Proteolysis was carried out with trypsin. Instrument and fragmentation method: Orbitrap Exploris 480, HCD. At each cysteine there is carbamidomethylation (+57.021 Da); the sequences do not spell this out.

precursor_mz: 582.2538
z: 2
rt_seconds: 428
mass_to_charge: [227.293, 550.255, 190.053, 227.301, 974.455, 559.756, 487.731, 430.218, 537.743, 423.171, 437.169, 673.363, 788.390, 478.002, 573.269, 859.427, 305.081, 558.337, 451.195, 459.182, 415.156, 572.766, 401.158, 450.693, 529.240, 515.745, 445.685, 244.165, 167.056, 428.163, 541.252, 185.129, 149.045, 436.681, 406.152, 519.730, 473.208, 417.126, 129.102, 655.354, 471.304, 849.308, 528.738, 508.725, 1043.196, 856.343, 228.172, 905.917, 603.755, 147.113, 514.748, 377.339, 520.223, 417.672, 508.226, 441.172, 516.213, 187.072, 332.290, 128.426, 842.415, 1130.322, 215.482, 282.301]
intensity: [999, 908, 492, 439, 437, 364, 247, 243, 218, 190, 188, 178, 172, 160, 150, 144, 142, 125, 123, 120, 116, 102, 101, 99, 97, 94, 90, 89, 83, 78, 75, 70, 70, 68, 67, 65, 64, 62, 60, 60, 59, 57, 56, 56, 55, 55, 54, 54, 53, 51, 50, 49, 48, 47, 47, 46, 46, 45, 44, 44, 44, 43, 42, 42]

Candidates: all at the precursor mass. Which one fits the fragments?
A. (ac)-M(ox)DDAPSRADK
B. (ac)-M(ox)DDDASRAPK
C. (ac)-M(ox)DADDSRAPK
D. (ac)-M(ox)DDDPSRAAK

It's C: (ac)-M(ox)DADDSRAPK. The b and y ions that match come to 8 for A, 11 for B, 13 for C and 7 for D.

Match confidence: firm, 99%
Peaks accounted for: 550.255 -> precursor-CH4SO 2+, 190.053 -> b1, 974.455 -> y9, 487.731 -> y9 2+, 430.218 -> y8 2+, 673.363 -> y6, 788.390 -> y7, 859.427 -> y8, 305.081 -> b2, 558.337 -> y5, 244.165 -> y2, 417.126 -> internal DADD, 129.102 -> y1-H2O, 655.354 -> y6-H2O, 471.304 -> y4, 849.308 -> b7, 856.343 -> b8-CH4SO, 147.113 -> y1